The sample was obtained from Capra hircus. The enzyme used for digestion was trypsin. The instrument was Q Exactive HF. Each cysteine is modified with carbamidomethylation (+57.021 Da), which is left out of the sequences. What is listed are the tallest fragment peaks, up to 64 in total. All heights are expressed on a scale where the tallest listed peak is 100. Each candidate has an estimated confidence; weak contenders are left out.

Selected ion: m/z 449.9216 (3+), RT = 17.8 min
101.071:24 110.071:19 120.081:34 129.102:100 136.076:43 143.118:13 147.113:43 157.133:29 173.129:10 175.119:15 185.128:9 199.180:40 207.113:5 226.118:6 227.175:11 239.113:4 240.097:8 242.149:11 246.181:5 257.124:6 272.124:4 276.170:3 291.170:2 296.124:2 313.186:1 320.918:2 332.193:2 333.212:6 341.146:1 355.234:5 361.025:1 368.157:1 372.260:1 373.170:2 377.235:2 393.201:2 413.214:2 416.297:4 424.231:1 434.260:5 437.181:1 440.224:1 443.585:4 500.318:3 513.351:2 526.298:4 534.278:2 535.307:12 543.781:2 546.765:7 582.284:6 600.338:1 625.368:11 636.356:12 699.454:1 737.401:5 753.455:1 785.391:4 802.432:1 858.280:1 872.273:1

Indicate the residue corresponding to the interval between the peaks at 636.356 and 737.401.
The peaks are 101.045 apart, matching threonine (T) with residue mass 101.048.

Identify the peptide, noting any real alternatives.
LLQQQTTTTSVK [99%]

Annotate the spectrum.
  147.11 y1
  246.18 y2
  333.21 y3
  434.26 y4
  535.31 y5
  636.36 y6
  737.40 y7
  227.18 b2
  355.23 b3
  129.10 y1-H2O
  424.23 y8-H2O^2
  199.18 a2
  101.07 imm. Q

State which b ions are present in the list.
b2 and b3.